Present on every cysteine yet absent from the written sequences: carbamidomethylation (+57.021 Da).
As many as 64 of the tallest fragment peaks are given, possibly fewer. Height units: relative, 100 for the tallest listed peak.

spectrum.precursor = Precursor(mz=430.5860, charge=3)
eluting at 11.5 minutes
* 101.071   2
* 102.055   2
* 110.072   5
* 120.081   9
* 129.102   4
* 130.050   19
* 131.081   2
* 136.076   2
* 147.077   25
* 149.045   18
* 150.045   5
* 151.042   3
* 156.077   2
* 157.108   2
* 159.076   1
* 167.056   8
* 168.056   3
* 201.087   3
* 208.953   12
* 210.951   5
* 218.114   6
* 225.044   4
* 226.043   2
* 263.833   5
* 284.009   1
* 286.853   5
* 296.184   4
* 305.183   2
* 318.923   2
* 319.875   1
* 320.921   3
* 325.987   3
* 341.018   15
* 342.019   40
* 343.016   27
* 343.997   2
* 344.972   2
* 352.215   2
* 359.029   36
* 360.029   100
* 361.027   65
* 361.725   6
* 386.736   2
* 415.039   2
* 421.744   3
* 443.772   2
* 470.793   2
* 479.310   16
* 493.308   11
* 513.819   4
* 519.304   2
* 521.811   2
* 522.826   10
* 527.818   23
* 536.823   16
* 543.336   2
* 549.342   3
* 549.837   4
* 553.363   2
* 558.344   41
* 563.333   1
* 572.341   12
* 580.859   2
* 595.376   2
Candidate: RGKPRPPPVSAQ (90%)
PTMs: none; Elemental formula: C56H96N20O15; Mass error: -0.2 ppm; Bonds covered: 5 of 11; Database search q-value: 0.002; Protein: Cilia- and flagella-associated protein 90 (CFAP90, A4QMS7); Precursor neutral mass: 1288.736 Da
Identified fragments: 147.077 [y1] | 527.818 [b10-H2O²⁺] | 130.050 [y1-NH3] | 536.823 [b10²⁺] | 572.341 [b11²⁺] | 493.308 [b9²⁺] | 218.114 [y2] | 201.087 [y2-NH3] | 101.071 [imm Q] | 443.772 [b8²⁺] | 386.736 [b7-NH3²⁺] | 595.376 [b5] | 563.333 [b11-H2O²⁺]

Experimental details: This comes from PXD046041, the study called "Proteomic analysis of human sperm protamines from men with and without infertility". The material is from Homo sapiens. Conditions of this sample: material: sperm; extract: acid-extracted protamines, gel bands of protamine 1 and 2. The digestion used chymotrypsin. Tandem mass spectra were obtained on Orbitrap Fusion Lumos.